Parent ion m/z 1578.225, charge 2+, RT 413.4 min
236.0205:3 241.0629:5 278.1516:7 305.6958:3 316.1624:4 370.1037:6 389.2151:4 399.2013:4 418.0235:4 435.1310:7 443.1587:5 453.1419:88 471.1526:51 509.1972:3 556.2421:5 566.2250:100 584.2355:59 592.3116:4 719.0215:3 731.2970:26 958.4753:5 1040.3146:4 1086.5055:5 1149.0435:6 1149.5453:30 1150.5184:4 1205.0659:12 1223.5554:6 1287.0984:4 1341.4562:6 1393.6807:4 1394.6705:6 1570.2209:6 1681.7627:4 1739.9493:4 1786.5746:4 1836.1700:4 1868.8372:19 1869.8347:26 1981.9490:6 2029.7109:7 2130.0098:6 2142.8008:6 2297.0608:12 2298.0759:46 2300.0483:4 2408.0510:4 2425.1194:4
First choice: C(pyrocam)PETLFQPAFIGMESAGIHETTYNSIMK 75%; something unlisted 25%
Fragment assignments:
236.0205 3 unassigned
241.0629 5 b2
278.1516 7 y2
305.6958 3 unassigned
316.1624 4 internal-PAF
370.1037 6 b3
389.2151 4 internal-LFQ
399.2013 4 unassigned
418.0235 4 unassigned
435.1310 7 unassigned
443.1587 5 a4
453.1419 88 b4-H2O
471.1526 51 b4
509.1972 3 unassigned
556.2421 5 a5
566.2250 100 b5-H2O
584.2355 59 b5
592.3116 4 y5
719.0215 3 unassigned
731.2970 26 b6
958.4753 5 unassigned
1040.3146 4 unassigned
1086.5055 5 y9
1149.0435 6 y21 2+
1149.5453 30 unassigned
1150.5184 4 b21 2+
1205.0659 12 unassigned
1223.5554 6 y10
1287.0984 4 unassigned
1341.4562 6 unassigned
1393.6807 4 y12
1394.6705 6 unassigned
1570.2209 6 unassigned
1681.7627 4 unassigned
1739.9493 4 unassigned
1786.5746 4 unassigned
1836.1700 4 unassigned
1868.8372 19 y17
1869.8347 26 y17 M+1
1981.9490 6 y18
2029.7109 7 unassigned
2130.0098 6 unassigned
2142.8008 6 unassigned
2297.0608 12 y21
2298.0759 46 unassigned
2300.0483 4 b21
2408.0510 4 unassigned
2425.1194 4 y22

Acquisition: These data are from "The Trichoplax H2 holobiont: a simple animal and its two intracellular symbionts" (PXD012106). The origin of the sample is Trichoplax sp. H2. Sample details: material: whole animals. Proteolysis was carried out with trypsin. Spectra were recorded on Q Exactive using HCD fragmentation.